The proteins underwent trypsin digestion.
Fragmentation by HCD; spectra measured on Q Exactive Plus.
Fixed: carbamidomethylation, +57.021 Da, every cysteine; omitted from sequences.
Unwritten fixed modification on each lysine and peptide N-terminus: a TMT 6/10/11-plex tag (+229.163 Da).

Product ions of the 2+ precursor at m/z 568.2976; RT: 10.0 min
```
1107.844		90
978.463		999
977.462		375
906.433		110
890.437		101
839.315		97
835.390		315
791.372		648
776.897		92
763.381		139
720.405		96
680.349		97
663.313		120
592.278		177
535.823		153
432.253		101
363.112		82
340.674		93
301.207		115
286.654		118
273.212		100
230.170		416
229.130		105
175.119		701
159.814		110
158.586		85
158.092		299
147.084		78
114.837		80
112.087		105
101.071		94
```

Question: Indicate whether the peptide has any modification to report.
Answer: No, there is none to report.

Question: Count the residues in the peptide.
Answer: Residue count: 8.

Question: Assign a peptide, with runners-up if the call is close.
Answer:
#1 AMCAQVAR (prob. 99%)

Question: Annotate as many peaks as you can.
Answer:
101.071	Q immonium
112.087	R-NH3 immonium
158.092	y1-NH3
175.119	y1
229.130	y2-NH3
230.170	intact tag
273.212	a1
301.207	b1
363.112	int MCA
592.278	b3
663.313	b4
763.381	a5
791.372	b5
835.390	y7
890.437	b6

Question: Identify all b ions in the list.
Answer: b1, b3, b4, b5 and b6.

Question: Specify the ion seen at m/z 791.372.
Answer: m/z 791.372 corresponds to b5, i.e. the first 5 residues (AMCAQ), charge 1+.

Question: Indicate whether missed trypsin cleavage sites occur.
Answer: No missed cleavages.